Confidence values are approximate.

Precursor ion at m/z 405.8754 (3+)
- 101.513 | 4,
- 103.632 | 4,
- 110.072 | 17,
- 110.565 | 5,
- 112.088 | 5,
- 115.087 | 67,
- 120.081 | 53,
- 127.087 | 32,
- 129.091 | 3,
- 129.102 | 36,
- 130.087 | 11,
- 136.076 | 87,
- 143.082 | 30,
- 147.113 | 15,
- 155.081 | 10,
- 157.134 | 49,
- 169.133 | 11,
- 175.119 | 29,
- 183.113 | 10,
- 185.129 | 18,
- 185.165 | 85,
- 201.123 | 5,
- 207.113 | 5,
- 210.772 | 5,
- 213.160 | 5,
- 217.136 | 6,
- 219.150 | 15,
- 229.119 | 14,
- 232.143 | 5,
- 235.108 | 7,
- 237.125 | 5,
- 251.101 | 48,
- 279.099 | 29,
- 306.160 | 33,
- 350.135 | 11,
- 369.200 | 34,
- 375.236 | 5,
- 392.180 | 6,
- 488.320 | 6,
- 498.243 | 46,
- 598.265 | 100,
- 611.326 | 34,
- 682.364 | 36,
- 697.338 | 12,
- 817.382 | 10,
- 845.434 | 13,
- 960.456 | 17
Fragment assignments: 175.119: y1; 232.143: y2; 369.200: y3; 498.243: y4; 611.326: y5; 682.364: y6; 845.434: y7; 960.456: y8; 143.082: b2; 115.087: a2; 350.135: DYA internal; 392.180: IDY internal; 110.072: immonium H; 112.088: immonium R-NH3; 136.076: immonium Y
Candidate: AAIDYAIEHGR
Posterior probability: 99%
PTMs: none; Chemical formula: C53H82N16O17; Error: -0.0 ppm; Share of listed intensity explained: 40%; Source protein: Isocitrate dehydrogenase [NADP] (icd, P39126); Protein positions: 203-213; Stretches of unproven order: none

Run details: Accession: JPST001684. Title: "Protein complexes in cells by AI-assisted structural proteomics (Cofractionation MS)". The sample material stems from Bacillus subtilis subsp. subtilis str. 168. Experimental condition: strain: 168. Enzyme: trypsin. Note that the instrument was Q Exactive.